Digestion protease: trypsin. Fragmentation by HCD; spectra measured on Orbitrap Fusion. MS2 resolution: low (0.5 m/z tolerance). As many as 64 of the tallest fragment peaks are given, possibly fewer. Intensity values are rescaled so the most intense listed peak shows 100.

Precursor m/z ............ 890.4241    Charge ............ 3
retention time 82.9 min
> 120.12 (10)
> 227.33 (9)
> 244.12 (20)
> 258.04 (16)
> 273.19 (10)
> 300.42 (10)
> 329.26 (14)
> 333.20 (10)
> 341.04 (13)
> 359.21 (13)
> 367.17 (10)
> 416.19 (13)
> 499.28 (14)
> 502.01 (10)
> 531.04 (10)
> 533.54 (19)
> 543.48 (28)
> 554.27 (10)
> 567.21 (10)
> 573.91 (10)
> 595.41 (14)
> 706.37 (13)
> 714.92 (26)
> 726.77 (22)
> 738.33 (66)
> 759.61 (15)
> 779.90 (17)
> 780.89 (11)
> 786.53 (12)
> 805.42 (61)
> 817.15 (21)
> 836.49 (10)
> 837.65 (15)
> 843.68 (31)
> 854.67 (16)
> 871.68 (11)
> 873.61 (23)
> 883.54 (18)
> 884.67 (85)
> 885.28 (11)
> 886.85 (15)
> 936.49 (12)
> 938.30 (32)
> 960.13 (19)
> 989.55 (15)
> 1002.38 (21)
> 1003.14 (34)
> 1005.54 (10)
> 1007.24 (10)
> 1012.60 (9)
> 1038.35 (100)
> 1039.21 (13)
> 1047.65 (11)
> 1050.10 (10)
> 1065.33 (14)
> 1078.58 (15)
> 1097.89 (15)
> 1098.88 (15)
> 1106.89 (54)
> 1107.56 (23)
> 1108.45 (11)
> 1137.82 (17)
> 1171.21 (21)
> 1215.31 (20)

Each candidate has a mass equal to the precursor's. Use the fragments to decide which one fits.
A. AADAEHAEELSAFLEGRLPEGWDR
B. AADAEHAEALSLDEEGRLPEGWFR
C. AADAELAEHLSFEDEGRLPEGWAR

A: AADAEHAEELSAFLEGRLPEGWDR. b and y ions matched to peaks: 16 for A, 13 for B and 10 for C.

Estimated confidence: 0.99
Interpreted peaks:
543.48 y9^2
817.15 y14^2
873.61 y15^2
938.30 y16^2
1002.38 y17^2
1038.35 y18^2
1106.89 y19^2
1171.21 y20^2
258.04 b3
329.26 b4
595.41 b6
273.19 y2-17
738.33 y12^2 or y19^3
884.67 p-18^3
120.12 immonium F